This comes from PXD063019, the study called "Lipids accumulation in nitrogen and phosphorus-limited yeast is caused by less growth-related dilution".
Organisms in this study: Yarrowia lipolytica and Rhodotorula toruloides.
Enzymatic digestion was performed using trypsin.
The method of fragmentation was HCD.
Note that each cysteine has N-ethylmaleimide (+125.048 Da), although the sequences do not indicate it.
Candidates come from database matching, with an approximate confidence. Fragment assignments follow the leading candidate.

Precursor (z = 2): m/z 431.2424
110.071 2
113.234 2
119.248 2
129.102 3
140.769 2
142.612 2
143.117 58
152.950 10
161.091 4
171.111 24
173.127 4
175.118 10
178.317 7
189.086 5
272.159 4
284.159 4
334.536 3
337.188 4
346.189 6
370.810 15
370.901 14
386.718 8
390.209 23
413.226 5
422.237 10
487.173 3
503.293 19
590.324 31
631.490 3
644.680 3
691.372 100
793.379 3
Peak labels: 691.372 y6, 143.117 a2, 590.324 y5, 171.111 b2, 390.209 y3, 503.293 y4, 422.237 precursor-H2O²⁺, 175.118 y1, 386.718 y7-H2O²⁺, 346.189 y6²⁺, 189.086 int TS, 161.091 int TS-CO, 272.159 b3, 337.188 y6-H2O²⁺
Sequence: AVTSISQR
Match confidence: very strong, 99%
Modified residues: none; Chemical formula: C35H64N12O13; Theoretical neutral mass: 860.4716 Da; Mass error: -1.5 ppm; Share of listed intensity explained: 77%; Cleavages seen: 5 of 7